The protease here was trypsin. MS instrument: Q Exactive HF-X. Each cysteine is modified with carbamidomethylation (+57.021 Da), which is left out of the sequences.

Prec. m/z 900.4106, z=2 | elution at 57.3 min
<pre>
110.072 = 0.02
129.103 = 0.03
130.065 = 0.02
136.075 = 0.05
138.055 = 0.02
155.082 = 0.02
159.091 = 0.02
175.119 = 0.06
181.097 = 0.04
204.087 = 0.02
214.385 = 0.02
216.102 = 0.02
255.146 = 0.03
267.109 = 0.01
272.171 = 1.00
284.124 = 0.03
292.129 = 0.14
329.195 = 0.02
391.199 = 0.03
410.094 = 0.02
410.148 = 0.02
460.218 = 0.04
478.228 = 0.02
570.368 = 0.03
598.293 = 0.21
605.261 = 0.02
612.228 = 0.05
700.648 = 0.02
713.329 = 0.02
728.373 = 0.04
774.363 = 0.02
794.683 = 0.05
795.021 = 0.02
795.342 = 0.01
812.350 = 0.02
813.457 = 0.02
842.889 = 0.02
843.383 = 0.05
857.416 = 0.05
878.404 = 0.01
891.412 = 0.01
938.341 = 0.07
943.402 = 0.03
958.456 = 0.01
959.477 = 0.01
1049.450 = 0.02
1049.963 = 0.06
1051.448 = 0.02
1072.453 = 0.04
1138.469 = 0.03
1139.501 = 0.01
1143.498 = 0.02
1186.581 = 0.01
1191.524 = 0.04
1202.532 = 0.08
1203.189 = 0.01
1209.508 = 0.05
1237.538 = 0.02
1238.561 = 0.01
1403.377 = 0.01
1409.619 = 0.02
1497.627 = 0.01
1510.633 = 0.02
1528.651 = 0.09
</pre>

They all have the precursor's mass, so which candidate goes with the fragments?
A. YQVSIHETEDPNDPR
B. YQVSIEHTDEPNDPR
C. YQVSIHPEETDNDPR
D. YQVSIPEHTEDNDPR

Option A.

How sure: 99%
Fragment annotation:
110.072: imm(H)
136.075: imm(Y)
175.119: y1+
255.146: y2-NH3+
267.109: int HE
272.171: y2+
292.129: b2+
391.199: b3+
460.218: b4-H2O+
478.228: b4+
598.293: y5+
605.261: y10++
713.329: y6+
728.373: b6+
857.416: b7+
891.412: precursor-H2O++
943.402: y8+
958.456: b8+
1072.453: y9+
1202.532: b10+
1209.508: y10+
1409.619: y12+
1510.633: b13-H2O+
1528.651: b13+